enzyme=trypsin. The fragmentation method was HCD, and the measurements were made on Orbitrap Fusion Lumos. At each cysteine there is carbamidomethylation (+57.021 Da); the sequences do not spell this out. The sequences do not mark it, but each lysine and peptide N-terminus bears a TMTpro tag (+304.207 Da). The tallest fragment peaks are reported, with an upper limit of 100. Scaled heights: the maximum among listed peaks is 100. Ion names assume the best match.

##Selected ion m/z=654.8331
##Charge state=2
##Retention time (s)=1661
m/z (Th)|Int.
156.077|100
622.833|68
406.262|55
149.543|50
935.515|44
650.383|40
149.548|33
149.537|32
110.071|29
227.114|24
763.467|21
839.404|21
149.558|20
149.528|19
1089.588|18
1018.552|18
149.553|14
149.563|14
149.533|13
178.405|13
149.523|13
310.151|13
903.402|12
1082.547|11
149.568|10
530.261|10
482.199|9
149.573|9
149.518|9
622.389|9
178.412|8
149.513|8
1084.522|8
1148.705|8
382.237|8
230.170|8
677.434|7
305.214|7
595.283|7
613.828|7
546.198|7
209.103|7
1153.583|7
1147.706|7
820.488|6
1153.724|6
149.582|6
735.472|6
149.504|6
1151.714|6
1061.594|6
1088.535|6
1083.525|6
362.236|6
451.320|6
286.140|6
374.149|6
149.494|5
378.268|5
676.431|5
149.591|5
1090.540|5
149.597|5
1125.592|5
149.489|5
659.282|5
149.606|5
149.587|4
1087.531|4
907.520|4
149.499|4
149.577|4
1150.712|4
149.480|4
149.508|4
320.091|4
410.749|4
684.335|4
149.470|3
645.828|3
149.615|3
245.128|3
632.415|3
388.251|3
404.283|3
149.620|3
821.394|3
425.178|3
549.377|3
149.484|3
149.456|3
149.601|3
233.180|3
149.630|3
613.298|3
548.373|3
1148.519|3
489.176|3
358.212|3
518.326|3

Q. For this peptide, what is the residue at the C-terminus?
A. Residue: histidine (H).

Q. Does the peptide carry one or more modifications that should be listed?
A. Yes, namely oxidation on M7.

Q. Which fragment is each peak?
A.
156.077 → y1+
227.114 → y2+
374.149 → y3+
489.176 → y4+
546.198 → y5+
659.282 → y6+
903.402 → y8+
406.262 → b1+
650.383 → b3+
763.467 → b4+
820.488 → b5+
935.515 → b6+
1082.547 → b7+
1153.583 → b8+
209.103 → y2-H2O+
310.151 → y3-CH4SO+
425.178 → y4-CH4SO+
482.199 → y5-CH4SO+
595.283 → y6-CH4SO+
839.404 → y8-CH4SO+
1018.552 → b7-CH4SO+
1089.588 → b8-CH4SO+
378.268 → a1+
622.389 → a3+
735.472 → a4+
907.520 → a6+
1125.592 → a8+
622.833 → prec-CH4SO++
645.828 → prec-H2O++
286.140 → LGD internal
320.091 → GDM[Oxidation] internal
358.212 → PFL internal
530.261 → PFLGD internal
110.071 → imm(H)
305.214 → cleaved tag

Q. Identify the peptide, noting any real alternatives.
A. TPFLGDM[Oxidation]AH 99%

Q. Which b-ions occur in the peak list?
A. b1, b3, b4, b5, b6, b7 and b8.

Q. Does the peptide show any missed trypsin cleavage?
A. Missed sites: 0.

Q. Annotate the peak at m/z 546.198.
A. m/z 546.198 is y5+: the last 5 residues (GDMAH), charge 1+.

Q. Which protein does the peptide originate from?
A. 5'-nucleotidase domain-containing protein 2 (NT5DC2, Q9H857), residues 510 to 518.